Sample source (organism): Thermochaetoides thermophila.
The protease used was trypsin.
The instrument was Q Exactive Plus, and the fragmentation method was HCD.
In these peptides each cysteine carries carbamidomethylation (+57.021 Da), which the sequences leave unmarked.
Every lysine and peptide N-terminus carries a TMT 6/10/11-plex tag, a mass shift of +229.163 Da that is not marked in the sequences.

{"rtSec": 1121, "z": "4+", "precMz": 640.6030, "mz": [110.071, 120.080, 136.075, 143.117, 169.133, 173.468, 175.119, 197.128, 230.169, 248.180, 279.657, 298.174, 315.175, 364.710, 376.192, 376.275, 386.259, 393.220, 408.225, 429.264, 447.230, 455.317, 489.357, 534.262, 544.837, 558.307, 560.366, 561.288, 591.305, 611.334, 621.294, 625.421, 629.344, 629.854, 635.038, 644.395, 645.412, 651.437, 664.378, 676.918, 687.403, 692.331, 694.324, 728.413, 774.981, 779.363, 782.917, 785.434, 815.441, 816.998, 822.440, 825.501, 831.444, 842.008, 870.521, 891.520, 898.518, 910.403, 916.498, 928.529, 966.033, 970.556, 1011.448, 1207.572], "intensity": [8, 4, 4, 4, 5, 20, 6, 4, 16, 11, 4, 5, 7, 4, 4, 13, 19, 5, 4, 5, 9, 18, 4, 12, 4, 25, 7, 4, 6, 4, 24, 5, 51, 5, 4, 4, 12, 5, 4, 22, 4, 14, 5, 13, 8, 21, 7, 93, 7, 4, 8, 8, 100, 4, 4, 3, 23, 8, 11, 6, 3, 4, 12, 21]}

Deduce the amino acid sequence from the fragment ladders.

Neutral precursor mass: 2558.383 Da, from m/z 640.6030 at charge 4+.

y ladder from the C-terminus, baseline water + proton = 19.018:
y1 175.119: +156.101 = R
y3 376.192: +201.073 = possibly N + S
y4 447.230: +71.038 = A
y5 534.262: +87.032 = S
y6 621.294: +87.032 = S
y7 692.331: +71.037 = A
y8 779.363: +87.032 = S
y9 910.403: +131.040 = M
y10 1011.448: +101.045 = T
y12 1207.572: +196.124 = possibly P + V
From the end of the y ladder to the whole peptide (MH+): 1351.82 = a gap that this step does not resolve

The b ions, taken from the N-terminus, build up from a proton (1.007):
b2 429.264: +428.257 = possibly A + Q, after taking off the terminal +229.16
b3 558.307: +129.043 = E
b4 629.344: +71.037 = A
b5 728.413: +99.069 = V
b6 785.434: +57.021 = G
b7 898.518: +113.084 = L/I

b 898.518 plus y 1207.572 differs from the neutral mass plus two protons by 454.31 = possibly K(+229.16) + P

Putting the steps together: [428.257]EAVGL[454.31][196.124]TMSASSA[201.073]R. This is not a full sequence. Mass does not tell L from I, so L stands for either.

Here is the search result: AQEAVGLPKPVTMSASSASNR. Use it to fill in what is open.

428.257 = [TMT6plex]-AQ (calculated 428.259)
454.31 = PK[TMT6plex] (calculated 454.311)
196.124 = PV (calculated 196.121)
201.073 = SN (calculated 201.075)
Total: 2558.389 Da calculated, 2558.383 Da from the precursor.

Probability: 99%
Fragment matches: 831.444 y14²⁺; 785.434 b6; 629.344 b4; 558.307 b3; 621.294 y6; 898.518 b7; 676.918 b9²⁺; 779.363 y8; 1207.572 y12; 455.317 int PK; 230.169 tag ion; 692.331 y7; 728.413 b5; 1011.448 y10; 534.262 y5; 916.498 y16²⁺; 447.230 y4; 825.501 b12²⁺; 774.981 b11²⁺; 822.440 y14-H2O²⁺; 910.403 y9; 782.917 y13²⁺; 175.119 y1; 169.133 int PV-CO; 625.421 int GLPK; 429.264 b2; 651.437 int PKPV; 298.174 int PVT; 376.192 y3; 870.521 a7; 611.334 y16³⁺; 197.128 int PV; 966.033 y17²⁺